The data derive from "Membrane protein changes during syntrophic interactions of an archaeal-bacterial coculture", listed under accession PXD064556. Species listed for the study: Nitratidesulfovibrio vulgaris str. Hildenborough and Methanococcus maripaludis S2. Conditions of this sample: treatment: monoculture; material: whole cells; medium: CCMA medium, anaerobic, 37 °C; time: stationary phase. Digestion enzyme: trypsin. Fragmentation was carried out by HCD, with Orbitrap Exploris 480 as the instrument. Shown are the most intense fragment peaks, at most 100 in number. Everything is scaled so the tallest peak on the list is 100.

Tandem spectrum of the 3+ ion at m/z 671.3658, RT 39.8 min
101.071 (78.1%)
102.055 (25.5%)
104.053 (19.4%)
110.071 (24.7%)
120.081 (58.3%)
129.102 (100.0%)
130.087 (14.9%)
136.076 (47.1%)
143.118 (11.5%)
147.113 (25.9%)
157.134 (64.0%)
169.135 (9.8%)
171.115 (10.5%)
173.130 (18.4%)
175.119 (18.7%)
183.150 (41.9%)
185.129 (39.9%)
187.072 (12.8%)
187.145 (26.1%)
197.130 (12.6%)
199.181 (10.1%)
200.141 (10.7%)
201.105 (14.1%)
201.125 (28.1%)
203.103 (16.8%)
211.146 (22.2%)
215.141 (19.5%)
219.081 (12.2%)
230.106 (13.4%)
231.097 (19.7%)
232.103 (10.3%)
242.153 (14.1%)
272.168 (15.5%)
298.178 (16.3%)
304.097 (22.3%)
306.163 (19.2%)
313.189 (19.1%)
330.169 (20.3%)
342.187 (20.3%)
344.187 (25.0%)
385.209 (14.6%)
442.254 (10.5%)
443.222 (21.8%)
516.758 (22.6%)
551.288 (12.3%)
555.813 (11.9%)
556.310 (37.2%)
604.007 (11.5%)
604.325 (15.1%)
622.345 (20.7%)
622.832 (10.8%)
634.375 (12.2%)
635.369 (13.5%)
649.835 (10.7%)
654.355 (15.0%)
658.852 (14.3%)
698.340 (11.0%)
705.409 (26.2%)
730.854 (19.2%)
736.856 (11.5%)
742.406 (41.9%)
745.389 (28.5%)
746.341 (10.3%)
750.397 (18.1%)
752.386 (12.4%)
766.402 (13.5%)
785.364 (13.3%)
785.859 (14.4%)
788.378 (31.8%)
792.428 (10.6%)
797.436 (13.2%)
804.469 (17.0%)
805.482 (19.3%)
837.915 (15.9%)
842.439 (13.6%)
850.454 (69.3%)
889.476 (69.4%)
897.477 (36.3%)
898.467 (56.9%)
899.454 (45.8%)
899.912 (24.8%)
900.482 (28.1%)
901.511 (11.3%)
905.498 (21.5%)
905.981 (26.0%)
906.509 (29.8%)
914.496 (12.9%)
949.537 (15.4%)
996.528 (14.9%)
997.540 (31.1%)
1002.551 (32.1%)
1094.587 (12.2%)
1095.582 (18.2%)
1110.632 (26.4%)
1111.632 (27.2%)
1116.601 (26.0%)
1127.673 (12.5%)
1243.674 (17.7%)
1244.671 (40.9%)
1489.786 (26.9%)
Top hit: ALQPISSAGANIFSVIHMR, 99%
Modifications: none
Theoretical neutral mass: 2011.0673 Da
Intensity explained: 36%
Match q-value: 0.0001
Measured neutral mass: 2011.076 Da
Residues the ladder does not order: A1-L2, P4-I5, S6-A8, G9-A10, S14-V15
Ions assigned: y1 175.119, y2 306.163, y3 443.222, y4 556.310, y6 742.406, y7 889.476, y8 1002.551, y9 1116.601, y11 1244.671, y11++ 622.832, y14 1489.786, y14++ 745.389, y16++ 850.454, y17++ 914.496, b2 185.129, b3 313.189, y12-NH3++ 649.835, y17-H2O++ 905.498, y17-NH3++ 905.981, a2 157.134, internal PIS 298.178, internal PISS 385.209, Imm-Q 101.071, Imm-M 104.053, Imm-H 110.071, Imm-F 120.081